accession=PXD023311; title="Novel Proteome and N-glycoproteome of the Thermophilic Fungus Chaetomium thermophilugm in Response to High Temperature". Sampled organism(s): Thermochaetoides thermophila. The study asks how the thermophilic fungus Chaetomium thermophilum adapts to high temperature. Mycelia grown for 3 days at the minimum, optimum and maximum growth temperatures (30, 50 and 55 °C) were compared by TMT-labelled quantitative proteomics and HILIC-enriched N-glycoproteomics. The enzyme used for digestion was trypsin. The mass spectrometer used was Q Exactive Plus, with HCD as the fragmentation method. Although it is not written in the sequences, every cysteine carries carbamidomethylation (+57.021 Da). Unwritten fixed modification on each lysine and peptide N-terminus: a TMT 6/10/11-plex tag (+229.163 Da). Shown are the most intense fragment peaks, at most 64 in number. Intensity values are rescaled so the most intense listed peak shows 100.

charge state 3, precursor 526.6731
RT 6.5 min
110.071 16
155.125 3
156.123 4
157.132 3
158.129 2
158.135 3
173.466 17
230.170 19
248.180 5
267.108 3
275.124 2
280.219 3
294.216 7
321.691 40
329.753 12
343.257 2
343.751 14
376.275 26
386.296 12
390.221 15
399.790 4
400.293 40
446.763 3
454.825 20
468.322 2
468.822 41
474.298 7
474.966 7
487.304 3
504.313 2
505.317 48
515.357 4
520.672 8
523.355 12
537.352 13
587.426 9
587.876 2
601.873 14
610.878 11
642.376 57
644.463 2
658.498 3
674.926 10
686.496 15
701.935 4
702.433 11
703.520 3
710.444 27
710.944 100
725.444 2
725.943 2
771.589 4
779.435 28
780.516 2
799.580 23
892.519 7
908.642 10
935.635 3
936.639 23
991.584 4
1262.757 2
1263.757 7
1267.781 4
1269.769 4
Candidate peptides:
1) KVLHHEK (confidence 99%)
Modifications: only the fixed ones
Elemental formula: C64[13C]12H127N16[15N]3O16
Calculated mass: 1577.0022 Da
Precursor mass error: -3.0 ppm
Bond coverage: 6 of 6
Organism: Chaetomium thermophilum
Residues whose order the peaks leave open: none
Peak annotations:
642.376 y3
505.317 y2
468.822 b4²⁺
321.691 y3²⁺
400.293 b3²⁺
779.435 y4
376.275 y1
936.639 b4
799.580 b3
230.170 intact tag
110.071 immonium H
390.221 y4²⁺
686.496 b2
343.751 b2²⁺
601.873 b6²⁺
537.352 b5²⁺
908.642 a4
587.426 b1
520.672 precursor-H2O³⁺
294.216 b1²⁺
892.519 y5
771.589 a3
991.584 y6
267.108 internal HE
487.304 y2-H2O
446.763 y5²⁺
658.498 a2
275.124 internal HH